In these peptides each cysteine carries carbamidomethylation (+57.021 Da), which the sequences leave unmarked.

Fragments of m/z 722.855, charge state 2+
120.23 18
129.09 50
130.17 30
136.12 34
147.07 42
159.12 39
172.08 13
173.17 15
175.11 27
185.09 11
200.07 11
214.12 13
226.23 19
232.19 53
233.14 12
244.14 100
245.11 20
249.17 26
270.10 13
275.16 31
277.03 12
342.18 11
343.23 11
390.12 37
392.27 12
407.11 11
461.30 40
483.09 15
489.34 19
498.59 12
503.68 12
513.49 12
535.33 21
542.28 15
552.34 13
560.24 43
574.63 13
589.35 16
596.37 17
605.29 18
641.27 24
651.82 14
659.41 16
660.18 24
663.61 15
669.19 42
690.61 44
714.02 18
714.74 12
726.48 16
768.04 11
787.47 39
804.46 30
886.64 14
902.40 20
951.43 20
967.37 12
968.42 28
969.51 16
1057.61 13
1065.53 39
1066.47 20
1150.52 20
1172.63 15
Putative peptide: NGTDGNVQVAVDGAK - almost certain
Formula: C58H97N19O24
Calculated mass: 1443.6954 Da
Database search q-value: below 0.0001
From protein: Phospho-2-dehydro-3-deoxyheptonate aldolase (MSMEI_2729, I7G0N8)
Location: 194-208
Neutral mass: 1443.695 Da
Residues the ladder does not order: N1-G2, G5-V7, G13-A14
Explained peaks: 129.09 [y1-H2O]; 147.07 [y1]; 172.08 [b2]; 200.07 [y2-H2O]; 275.16 [y3]; 390.12 [y4]; 489.34 [y5]; 542.28 [y6-H2O or b6-NH3]; 560.24 [y6]; 641.27 [b7-NH3 or y7-H2O]; 659.41 [y7]; 714.02 [p-H2O 2+]; 787.47 [y8]; 1057.61 [y11]; 1172.63 [y12]

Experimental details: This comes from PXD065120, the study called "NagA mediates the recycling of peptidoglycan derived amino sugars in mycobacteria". The sample was prepared from Mycolicibacterium smegmatis. Conditions of this sample: material: whole cells; medium: Middlebrook 7H9; time: mid-exponential phase (OD600 0.8); genotype: wild type. Proteins were digested with trypsin. Data were collected on Orbitrap Fusion. Low-resolution MS/MS; allow 0.5 m/z on fragment masses.